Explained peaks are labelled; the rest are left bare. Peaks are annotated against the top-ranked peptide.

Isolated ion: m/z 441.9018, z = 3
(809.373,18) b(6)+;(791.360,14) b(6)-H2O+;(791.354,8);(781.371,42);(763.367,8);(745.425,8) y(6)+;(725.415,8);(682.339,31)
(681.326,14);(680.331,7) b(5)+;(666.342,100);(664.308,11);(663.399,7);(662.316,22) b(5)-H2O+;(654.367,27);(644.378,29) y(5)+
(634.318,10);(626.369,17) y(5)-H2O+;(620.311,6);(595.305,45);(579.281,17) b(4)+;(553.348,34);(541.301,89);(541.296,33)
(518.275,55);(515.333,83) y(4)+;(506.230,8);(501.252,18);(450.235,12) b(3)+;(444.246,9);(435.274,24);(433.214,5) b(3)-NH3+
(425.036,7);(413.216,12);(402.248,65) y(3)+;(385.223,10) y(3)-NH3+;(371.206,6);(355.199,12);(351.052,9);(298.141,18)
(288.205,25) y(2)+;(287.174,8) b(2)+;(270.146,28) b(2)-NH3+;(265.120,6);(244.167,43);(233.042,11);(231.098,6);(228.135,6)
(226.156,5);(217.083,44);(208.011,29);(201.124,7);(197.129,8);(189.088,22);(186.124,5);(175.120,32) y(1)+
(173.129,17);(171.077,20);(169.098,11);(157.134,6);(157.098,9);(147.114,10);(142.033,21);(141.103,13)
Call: TK(cam)YETELNLR
Est. probability: 45%
Other contenders: (cam)-TKYETELNLR [25%]
Neutral mass: 1322.684 Da

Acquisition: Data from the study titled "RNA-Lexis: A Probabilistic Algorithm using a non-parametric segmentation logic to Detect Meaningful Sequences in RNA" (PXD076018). The origin of the sample is Homo sapiens. Digestion protease: trypsin. Spectra were acquired on Orbitrap Exploris 480. The software merged each recognised isotope cluster into one peak at charge 1.